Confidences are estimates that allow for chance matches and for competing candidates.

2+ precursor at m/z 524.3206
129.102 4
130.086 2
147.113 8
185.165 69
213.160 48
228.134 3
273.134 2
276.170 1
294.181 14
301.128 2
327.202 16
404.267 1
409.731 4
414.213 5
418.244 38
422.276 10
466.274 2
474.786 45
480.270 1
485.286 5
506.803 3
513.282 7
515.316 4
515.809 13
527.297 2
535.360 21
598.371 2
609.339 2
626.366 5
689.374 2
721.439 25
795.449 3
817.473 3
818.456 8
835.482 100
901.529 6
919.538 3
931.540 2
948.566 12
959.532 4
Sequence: VLNWLKFK, probability 99%
Modifications: none
Theoretical neutral mass: 1046.6277 Da
Bond coverage: 7 of 7
Observed mass: 1046.627 Da
Order not fixed by the main ion series: none
Peak assignments:
129.102 4 y1-H2O
130.086 2 y1-NH3
147.113 8 y1
185.165 69 a2
213.160 48 b2
228.134 3 internal LN
273.134 2 internal NW-CO
276.170 1 y2-H2O
294.181 14 y2
301.128 2 internal NW
327.202 16 b3
404.267 1 y3-H2O
409.731 4 y6-NH3++
414.213 5 internal LNW
418.244 38 y6++
422.276 10 y3
466.274 2 y7-NH3++
474.786 45 y7++
480.270 1 ?
485.286 5 a4
506.803 3 ?
513.282 7 b4
515.316 4 precursor-H2O++
515.809 13 precursor-NH3++
527.297 2 internal LNWL
535.360 21 y4
598.371 2 a5
609.339 2 b5-NH3
626.366 5 b5
689.374 2 ?
721.439 25 y5
795.449 3 ?
817.473 3 ?
818.456 8 y6-NH3
835.482 100 y6
901.529 6 b7
919.538 3 ?
931.540 2 y7-NH3
948.566 12 y7
959.532 4 ?

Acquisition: Sample details: run type: standard. Acquired with HCD fragmentation. The peptides are synthetic standards.